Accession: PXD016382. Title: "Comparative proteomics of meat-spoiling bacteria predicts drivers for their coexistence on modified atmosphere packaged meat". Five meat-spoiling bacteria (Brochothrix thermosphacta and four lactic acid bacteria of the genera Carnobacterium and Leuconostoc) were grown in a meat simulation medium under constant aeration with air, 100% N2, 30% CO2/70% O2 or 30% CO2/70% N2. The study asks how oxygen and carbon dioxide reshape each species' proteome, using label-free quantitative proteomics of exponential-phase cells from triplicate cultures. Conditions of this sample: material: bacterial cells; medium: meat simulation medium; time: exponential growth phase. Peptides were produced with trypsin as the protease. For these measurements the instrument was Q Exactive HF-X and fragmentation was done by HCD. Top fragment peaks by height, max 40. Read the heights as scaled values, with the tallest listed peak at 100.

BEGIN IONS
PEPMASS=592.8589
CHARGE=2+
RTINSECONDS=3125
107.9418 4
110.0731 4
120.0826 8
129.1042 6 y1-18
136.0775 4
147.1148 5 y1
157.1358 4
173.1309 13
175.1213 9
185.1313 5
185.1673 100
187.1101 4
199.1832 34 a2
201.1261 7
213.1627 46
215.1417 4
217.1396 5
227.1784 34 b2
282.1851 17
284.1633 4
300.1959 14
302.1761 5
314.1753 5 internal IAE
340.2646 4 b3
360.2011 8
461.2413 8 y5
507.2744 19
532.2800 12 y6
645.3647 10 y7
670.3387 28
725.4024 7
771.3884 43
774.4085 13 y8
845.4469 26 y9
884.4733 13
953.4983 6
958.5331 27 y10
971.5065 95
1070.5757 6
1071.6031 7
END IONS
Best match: ILIAEIAGAGEK, probability 99%
Calculated mass: 1183.6812 Da
Mass error: +18.6 ppm
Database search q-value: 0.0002
Stretches of unproven order: G8-E11
Further peaks fit a co-eluting peptide: LVSLTYFANR [z=2] - 175.1213 [y1], 213.1627 [b2], 300.1959 [b3], 360.2011 [y3], 507.2744 [y4], 670.3387 [y5], 771.3884 [y6], 884.4733 [y7], 971.5065 [y8], 1070.5757 [y9]